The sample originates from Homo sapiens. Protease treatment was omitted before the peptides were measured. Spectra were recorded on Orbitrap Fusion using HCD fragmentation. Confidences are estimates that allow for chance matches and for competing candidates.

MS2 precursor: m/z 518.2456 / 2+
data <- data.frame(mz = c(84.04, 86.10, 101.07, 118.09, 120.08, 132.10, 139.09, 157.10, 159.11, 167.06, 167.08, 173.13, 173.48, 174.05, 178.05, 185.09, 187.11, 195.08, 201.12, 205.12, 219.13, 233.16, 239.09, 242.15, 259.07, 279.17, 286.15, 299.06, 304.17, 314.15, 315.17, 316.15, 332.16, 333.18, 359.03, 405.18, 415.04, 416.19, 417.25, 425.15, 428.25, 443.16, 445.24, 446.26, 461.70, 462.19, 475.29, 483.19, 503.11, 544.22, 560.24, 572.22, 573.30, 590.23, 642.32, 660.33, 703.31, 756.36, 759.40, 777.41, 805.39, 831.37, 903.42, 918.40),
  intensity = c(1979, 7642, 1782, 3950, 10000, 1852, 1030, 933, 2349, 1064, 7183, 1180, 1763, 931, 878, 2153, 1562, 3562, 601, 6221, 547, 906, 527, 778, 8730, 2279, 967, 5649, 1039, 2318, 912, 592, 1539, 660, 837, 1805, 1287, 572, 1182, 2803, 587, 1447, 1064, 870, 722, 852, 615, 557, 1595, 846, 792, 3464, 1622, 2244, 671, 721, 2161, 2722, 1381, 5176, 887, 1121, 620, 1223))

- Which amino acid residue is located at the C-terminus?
  Residue: valine (V).

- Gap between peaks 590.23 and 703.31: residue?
  A residue mass of 113.08, that of leucine or isoleucine (L/I), matches the observed gap of 113.08.

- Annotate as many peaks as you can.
  * 118.09 = y1
* 205.12 = y2
* 333.18 = y3
* 446.26 = y4
* 777.41 = y7
* 259.07 = b2
* 443.16 = b4
* 590.23 = b5
* 703.31 = b6
* 831.37 = b7
* 918.40 = b8
* 187.11 = y2-H2O
* 315.17 = y3-H2O
* 316.15 = y3-NH3
* 428.25 = y4-H2O
* 759.40 = y7-H2O
* 195.08 = b2-CH4SO
* 425.15 = b4-H2O
* 572.22 = b5-H2O
* 84.04 = a1
* 157.10 = internal PS-CO
* 167.08 = internal PS-H2O
* 185.09 = internal PS
* 242.15 = internal LQ
* 314.15 = internal PSF-H2O
* 332.16 = internal PSF
* 445.24 = internal PSFL
* 573.30 = internal PSFLQ
* 660.33 = internal PSFLQS
* 86.10 = imm. L/I
* 101.07 = imm. Q
* 120.08 = imm. F

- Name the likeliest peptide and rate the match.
  [Gln->pyro-Glu]-QM[Oxidation]PSFLQSV
Match confidence: secure, 99%

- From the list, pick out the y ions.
  y1, y2, y3, y4 and y7.

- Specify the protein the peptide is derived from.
  DNA-dependent protein kinase catalytic subunit (PRKDC, P78527), residues 409 to 417.

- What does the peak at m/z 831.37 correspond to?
  Peak m/z 831.37 -> b7: the first 7 residues (QMPSFLQ), charge 1+.

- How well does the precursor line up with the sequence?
  +2.3 ppm, based on a calculated m/z of 518.2444.